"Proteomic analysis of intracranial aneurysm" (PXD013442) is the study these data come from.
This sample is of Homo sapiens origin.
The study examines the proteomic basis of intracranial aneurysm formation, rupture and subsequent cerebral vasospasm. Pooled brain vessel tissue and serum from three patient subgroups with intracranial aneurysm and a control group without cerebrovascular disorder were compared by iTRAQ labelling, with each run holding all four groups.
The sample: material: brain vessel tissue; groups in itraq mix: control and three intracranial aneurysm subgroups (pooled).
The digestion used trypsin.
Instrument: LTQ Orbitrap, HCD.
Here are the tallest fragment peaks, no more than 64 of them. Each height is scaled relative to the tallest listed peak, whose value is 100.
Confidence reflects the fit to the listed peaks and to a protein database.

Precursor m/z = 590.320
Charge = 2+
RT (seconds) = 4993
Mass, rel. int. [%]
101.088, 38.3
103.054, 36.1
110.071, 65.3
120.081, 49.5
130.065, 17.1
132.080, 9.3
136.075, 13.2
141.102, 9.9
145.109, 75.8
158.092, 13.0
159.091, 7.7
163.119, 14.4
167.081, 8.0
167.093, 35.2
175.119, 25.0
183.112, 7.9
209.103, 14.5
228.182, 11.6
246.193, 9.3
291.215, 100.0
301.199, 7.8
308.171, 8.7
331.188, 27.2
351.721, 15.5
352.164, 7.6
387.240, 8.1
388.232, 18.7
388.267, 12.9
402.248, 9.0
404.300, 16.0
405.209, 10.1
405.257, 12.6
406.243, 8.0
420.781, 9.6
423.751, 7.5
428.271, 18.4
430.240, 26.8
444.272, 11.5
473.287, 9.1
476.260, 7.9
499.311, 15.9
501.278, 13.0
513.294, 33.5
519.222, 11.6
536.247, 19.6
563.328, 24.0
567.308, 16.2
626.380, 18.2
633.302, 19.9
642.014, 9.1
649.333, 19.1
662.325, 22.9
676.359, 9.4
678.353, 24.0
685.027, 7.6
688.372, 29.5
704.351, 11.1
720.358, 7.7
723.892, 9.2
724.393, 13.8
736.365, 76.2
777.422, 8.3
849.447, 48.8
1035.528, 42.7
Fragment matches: 175.119 (y1 +R); 405.209 (y3 +TE); 536.247 (y4 +M); 649.333 (y5 +I); 736.365 (y6 +S); 849.447 (y7 +I); 331.188 (b1 +[iTRAQ4plex]-W); 444.272 (b2 +I); 158.092 (y1-17); 519.222 (y4-17); 513.294 (b3-18); 626.380 (b4-18); 159.091 (imm. W); 145.109 (intact tag)
Best hit: [iTRAQ4plex]-WISIMTER [0.99]
Molecular formula: C50[13C]3H86N13[15N]O14S | Monoisotopic mass: 1178.6240 Da | Matched intensity: 30% | Bonds covered: 6 of 7 | Order not fixed by the main ion series: T6-E7